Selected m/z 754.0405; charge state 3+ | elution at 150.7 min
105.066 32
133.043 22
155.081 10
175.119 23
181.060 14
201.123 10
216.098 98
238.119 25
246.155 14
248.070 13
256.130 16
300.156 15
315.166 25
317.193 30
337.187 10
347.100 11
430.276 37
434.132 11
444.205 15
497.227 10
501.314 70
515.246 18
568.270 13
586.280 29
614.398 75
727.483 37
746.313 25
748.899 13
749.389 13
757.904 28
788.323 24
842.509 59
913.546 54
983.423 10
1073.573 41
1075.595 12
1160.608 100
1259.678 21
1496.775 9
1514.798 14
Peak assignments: no ion series assigned
Hits: unassigned
Observed mass: 2259.100 Da

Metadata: Proteins were digested with trypsin. These spectra were measured on Q Exactive.